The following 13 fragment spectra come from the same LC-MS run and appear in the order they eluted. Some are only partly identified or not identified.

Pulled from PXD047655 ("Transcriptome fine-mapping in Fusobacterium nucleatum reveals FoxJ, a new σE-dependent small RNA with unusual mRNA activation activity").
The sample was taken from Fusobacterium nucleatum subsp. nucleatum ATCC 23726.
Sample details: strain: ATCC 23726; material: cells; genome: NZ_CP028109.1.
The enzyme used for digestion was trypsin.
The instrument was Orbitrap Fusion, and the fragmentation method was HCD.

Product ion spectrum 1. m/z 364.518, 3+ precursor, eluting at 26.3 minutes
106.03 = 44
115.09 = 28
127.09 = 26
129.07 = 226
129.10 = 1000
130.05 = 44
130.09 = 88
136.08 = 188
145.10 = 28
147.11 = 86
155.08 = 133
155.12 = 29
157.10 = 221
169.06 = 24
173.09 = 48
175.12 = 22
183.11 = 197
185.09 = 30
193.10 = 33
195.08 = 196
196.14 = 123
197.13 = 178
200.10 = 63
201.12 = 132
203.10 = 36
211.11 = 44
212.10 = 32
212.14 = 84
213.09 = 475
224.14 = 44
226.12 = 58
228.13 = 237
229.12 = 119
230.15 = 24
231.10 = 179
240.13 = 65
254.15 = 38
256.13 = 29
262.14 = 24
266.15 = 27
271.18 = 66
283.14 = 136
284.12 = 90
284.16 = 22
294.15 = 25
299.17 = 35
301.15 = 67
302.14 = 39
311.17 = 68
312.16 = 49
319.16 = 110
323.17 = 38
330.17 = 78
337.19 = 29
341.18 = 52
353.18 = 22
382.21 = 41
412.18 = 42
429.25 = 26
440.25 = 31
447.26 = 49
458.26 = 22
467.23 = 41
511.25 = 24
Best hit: [Gln->pyro-Glu]-QIEAGYKGDK (60%)
Annotation: 129.10 -> y1-H2O; 136.08 -> immonium Y; 197.13 -> a2; 319.16 -> y3; 130.09 -> y1-NH3; 147.11 -> y1; 301.15 -> y3-H2O; 447.26 -> y4; 302.14 -> y3-NH3; 429.25 -> y4-H2O; 262.14 -> y2

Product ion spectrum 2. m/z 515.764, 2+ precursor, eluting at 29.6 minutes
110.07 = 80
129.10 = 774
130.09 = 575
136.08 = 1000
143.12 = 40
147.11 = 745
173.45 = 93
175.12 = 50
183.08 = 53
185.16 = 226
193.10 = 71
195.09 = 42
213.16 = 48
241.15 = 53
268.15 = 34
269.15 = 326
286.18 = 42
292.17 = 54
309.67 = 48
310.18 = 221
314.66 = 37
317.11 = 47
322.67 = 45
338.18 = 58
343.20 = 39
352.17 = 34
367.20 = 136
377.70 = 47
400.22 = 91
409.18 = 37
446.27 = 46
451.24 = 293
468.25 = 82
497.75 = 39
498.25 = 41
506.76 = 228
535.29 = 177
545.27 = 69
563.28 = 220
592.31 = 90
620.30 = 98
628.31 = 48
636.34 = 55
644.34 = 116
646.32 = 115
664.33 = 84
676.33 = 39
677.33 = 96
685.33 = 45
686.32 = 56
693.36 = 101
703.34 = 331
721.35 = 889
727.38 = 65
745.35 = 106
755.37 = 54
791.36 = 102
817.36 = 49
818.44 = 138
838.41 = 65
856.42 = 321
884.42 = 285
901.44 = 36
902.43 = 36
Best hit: TFGTKGEYK (25%)
Annotation: 136.08 -> immonium Y; 721.35 -> b7; 129.10 -> y1-H2O; 147.11 -> y1; 130.09 -> y1-NH3; 703.34 -> b7-H2O; 856.42 -> a8; 884.42 -> b8; 506.76 -> prec-H2O^2; 310.18 -> y2; 535.29 -> b5; 693.36 -> a7; 592.31 -> b6; 292.17 -> y2-H2O; 352.17 -> b7-H2O^2; 268.15 -> b5^2

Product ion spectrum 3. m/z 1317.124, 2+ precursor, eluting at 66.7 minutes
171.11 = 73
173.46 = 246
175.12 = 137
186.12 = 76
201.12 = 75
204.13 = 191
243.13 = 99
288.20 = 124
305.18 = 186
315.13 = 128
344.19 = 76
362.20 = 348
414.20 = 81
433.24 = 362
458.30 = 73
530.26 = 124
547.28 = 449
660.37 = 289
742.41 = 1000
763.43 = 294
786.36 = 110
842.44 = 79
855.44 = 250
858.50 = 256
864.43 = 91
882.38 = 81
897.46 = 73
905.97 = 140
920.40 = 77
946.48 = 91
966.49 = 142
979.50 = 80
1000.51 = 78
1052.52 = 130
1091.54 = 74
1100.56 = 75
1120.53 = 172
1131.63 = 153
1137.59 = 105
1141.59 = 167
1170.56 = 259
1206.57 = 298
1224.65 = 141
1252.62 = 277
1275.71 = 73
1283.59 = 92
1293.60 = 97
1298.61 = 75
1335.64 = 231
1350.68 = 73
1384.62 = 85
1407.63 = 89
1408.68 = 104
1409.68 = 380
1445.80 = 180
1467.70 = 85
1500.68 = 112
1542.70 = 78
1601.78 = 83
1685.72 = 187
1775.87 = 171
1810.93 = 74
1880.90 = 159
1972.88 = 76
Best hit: unknown

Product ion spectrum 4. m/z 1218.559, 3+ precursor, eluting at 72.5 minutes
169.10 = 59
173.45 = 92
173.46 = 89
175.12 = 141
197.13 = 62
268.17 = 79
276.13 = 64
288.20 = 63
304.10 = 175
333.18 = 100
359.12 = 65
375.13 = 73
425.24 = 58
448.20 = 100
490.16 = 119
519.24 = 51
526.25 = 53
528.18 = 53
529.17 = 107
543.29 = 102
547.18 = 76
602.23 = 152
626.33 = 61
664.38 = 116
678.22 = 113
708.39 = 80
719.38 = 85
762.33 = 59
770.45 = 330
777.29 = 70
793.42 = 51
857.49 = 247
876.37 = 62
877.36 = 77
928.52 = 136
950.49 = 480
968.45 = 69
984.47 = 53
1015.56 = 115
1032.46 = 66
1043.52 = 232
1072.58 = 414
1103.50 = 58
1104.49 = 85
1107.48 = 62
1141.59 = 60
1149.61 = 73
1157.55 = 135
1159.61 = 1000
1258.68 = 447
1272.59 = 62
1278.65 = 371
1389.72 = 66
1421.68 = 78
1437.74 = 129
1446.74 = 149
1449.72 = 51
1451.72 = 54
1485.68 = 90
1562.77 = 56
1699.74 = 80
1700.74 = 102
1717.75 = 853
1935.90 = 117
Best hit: unassigned

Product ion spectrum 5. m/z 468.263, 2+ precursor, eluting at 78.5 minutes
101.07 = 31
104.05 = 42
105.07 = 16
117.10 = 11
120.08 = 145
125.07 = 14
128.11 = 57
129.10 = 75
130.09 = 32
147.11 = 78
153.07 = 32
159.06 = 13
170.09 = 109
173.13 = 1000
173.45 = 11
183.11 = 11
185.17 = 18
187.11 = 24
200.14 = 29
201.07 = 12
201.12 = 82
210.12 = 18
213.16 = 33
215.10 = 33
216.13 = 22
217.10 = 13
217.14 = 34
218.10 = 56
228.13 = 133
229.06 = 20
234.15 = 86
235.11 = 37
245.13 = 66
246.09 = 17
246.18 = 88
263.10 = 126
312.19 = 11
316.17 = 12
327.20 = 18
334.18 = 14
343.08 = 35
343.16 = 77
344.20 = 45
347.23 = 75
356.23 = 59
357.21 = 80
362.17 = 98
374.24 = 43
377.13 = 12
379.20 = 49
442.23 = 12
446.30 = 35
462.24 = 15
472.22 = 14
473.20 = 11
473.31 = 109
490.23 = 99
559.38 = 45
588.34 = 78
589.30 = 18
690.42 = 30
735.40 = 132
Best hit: SIFDVQVK (95%)
Annotation: 173.13 -> a2; 120.08 -> immonium F; 228.13 -> internal VQ; 735.40 -> y6; 263.10 -> internal FD; 473.31 -> y4; 490.23 -> internal FDVQ; 362.17 -> internal FDV; 246.18 -> y2; 201.12 -> b2; 357.21 -> y3-NH3; 588.34 -> y5; 147.11 -> y1; 343.16 -> internal DVQ; 129.10 -> y1-H2O; 356.23 -> y3-H2O; 374.24 -> y3; 235.11 -> internal FD-CO; 215.10 -> internal DV; 130.09 -> y1-NH3; 101.07 -> immonium Q; 200.14 -> internal VQ-CO; 187.11 -> internal DV-CO; 327.20 -> internal VQV; 442.23 -> internal DVQV; 183.11 -> b2-H2O

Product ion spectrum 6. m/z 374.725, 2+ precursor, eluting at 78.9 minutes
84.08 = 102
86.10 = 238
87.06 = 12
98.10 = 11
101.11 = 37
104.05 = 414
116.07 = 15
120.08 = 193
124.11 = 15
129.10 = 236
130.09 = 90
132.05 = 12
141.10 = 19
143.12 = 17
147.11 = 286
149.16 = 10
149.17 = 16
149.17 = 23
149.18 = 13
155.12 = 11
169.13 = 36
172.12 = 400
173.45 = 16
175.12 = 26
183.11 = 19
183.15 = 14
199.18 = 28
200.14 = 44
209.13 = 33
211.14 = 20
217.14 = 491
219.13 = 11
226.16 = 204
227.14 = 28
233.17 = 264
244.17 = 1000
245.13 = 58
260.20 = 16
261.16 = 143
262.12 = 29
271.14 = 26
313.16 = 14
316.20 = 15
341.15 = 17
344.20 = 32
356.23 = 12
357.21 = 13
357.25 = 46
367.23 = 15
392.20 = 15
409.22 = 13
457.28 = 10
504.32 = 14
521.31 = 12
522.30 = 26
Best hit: unassigned

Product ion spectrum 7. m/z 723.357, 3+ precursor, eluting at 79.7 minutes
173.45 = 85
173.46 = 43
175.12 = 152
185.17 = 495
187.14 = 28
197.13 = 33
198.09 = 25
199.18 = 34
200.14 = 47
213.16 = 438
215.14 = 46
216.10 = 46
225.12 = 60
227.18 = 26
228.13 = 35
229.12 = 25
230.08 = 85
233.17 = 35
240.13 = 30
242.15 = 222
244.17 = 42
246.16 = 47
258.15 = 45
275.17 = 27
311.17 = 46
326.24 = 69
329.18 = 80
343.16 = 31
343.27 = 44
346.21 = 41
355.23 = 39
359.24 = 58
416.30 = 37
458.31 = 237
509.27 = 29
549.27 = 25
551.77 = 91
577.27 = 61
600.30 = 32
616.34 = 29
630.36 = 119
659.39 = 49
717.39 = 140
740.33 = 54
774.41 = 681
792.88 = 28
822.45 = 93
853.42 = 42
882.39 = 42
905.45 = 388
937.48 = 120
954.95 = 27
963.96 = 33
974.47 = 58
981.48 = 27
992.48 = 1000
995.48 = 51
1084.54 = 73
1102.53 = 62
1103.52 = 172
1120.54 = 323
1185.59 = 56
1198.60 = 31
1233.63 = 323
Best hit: none found
Some peaks fit a peptide that may have been co-isolated: VILQSMGSGDVLAR (2+), giving 175.12 -> y1; 213.16 -> b2; 246.16 -> y2; 326.24 -> b3; 359.24 -> y3; 458.31 -> y4; 630.36 -> y6; 717.39 -> y7; 774.41 -> y8; 905.45 -> y9; 992.48 -> y10; 1120.54 -> y11; 1233.63 -> y12

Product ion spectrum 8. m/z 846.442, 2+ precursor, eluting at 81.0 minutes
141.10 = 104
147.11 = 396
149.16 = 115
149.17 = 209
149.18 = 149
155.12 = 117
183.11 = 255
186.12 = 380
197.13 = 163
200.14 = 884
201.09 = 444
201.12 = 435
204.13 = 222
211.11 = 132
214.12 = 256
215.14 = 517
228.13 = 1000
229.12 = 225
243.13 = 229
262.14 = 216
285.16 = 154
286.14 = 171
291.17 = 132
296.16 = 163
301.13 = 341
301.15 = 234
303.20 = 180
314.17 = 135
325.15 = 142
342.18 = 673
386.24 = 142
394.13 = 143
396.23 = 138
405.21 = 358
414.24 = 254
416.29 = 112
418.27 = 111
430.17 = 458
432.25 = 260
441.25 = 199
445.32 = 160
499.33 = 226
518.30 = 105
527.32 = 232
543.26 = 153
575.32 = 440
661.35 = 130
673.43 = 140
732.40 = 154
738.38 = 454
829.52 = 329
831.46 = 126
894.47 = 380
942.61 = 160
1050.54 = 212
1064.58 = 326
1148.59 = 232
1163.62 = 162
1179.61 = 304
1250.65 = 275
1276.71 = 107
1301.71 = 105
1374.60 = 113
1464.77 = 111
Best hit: EVYNDEIGVIDGIKK (65%)
Annotation: 201.12 -> a2; 147.11 -> y1; 829.52 -> y8; 527.32 -> y10-H2O^2; 229.12 -> b2; 445.32 -> y4; 942.61 -> y9; 732.40 -> y13^2; 673.43 -> y6; 211.11 -> b2-H2O

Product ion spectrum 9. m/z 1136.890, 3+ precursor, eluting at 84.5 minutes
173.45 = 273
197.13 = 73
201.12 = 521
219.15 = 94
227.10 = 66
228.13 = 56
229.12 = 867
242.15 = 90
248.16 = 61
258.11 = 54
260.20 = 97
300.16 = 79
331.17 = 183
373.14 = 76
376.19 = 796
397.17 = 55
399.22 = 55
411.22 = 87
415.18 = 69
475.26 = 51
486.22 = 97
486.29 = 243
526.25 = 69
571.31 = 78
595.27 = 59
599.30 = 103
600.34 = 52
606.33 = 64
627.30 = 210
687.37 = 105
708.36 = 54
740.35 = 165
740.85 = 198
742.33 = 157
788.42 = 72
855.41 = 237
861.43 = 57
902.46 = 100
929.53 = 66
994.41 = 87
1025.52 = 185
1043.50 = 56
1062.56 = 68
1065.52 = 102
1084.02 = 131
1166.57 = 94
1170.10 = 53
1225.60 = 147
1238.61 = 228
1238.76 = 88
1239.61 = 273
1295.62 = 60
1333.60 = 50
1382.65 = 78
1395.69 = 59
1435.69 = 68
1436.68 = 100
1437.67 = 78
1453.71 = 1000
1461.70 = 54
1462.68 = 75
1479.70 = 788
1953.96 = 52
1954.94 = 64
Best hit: no confident match

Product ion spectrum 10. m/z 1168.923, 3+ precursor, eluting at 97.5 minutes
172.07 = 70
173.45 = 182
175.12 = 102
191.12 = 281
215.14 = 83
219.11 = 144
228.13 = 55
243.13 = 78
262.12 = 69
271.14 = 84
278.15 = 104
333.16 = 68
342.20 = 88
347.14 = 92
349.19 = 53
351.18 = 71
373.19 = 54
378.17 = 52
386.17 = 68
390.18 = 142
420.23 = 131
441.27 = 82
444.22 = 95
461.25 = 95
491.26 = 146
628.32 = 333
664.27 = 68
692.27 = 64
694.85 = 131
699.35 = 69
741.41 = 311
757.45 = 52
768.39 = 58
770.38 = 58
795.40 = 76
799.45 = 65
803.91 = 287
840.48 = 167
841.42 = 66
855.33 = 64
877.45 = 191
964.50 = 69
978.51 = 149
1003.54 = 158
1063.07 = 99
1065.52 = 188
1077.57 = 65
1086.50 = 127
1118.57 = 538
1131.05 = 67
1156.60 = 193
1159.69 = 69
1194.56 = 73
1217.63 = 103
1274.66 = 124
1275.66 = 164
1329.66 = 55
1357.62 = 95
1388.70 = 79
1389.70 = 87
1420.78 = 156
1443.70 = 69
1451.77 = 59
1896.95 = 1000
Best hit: none found

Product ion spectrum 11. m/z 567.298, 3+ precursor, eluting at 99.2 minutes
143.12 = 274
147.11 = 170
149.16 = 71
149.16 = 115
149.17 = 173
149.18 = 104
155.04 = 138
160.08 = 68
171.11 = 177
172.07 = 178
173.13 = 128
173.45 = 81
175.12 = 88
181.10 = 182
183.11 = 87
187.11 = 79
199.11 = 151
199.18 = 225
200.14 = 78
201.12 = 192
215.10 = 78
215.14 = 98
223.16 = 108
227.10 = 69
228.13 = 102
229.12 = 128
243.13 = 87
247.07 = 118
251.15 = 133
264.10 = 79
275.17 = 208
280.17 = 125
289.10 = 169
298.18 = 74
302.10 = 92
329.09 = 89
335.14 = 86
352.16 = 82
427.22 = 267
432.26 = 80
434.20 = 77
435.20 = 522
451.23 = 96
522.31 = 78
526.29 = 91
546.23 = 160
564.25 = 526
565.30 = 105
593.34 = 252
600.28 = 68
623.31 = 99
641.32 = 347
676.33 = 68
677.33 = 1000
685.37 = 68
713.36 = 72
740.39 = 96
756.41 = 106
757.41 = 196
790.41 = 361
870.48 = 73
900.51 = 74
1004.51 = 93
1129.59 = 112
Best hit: unknown
Some peaks fit a peptide that may have been co-isolated: GNPTVEVDVILEC[Carbamidomethyl]GAK (3+), giving 147.11 -> y1; 172.07 -> b2; 275.17 -> y3; 435.20 -> y4; 564.25 -> y5; 677.33 -> y6; 790.41 -> y7; 1004.51 -> y9

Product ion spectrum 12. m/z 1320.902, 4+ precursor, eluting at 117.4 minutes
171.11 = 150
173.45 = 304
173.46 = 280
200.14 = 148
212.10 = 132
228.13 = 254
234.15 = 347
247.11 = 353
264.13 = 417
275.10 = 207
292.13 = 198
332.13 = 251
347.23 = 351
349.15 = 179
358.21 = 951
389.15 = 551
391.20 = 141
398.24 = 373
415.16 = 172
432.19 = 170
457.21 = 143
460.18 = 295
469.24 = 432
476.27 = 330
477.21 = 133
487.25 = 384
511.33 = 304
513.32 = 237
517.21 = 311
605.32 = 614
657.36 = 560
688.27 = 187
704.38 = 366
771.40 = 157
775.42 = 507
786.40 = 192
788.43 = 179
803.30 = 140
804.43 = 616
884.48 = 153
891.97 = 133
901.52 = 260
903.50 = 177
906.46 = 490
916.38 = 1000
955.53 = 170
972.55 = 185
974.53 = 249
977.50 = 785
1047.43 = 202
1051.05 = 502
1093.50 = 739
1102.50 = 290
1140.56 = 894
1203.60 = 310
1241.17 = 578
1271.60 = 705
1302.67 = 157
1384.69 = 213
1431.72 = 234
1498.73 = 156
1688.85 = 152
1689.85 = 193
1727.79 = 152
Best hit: none found

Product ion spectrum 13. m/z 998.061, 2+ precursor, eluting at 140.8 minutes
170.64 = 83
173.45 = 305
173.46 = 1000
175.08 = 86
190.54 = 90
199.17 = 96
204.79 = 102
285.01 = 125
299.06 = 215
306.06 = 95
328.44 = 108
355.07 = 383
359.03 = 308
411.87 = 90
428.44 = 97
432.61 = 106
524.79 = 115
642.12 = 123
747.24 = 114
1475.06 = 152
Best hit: unassigned